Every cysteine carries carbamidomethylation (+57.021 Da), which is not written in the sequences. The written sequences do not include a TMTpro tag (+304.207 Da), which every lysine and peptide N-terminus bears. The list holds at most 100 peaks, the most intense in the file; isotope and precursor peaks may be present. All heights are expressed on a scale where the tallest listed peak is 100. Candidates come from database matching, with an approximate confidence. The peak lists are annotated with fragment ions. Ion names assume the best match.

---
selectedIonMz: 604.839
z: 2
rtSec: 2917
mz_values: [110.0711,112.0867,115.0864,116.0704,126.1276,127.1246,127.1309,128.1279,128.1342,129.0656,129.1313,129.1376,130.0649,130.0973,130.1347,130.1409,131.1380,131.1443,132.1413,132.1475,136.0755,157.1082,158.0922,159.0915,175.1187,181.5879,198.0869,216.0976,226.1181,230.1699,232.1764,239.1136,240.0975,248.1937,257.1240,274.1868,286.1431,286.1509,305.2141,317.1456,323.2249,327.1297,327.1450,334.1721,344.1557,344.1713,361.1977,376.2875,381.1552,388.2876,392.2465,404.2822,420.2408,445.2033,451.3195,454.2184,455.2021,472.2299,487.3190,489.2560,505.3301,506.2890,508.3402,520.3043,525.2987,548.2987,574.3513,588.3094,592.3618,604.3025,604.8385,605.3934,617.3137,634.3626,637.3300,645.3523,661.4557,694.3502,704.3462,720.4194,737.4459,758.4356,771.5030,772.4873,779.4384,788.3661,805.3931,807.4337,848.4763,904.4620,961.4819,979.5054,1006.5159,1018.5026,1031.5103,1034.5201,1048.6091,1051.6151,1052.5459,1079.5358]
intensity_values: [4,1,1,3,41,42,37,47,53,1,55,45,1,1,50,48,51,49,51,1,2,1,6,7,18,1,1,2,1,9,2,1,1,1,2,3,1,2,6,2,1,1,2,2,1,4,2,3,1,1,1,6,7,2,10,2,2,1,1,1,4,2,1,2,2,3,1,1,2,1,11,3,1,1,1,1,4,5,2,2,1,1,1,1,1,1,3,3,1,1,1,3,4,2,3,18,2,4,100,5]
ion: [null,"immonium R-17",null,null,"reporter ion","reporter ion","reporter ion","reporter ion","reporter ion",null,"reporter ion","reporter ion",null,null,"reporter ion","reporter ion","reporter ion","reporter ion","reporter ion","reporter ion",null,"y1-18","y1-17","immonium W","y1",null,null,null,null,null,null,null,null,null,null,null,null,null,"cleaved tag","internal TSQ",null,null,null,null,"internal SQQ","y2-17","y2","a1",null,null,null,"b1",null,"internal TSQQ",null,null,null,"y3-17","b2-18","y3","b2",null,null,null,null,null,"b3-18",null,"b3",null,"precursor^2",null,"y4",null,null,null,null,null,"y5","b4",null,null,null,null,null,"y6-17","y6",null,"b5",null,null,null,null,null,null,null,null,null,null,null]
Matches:
1) VTSQQWR	0.99
Molecular formula: C47[13C]7H86N14[15N]2O15
Matched intensity: 73%
Bonds covered: 6 of 6
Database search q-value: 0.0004
Protein match: Testis-expressed protein 10 (Tex10, Q3URQ0)
Location: 218-224
Stretches of unproven order: none

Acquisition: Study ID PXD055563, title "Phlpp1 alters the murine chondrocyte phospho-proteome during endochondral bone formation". This sample is of Mus musculus origin. Conditions of this sample: material: chondrocytes; extract: total protein (unenriched); fraction: 04. Protease for the digest: trypsin. The instrument used was Orbitrap Fusion Lumos.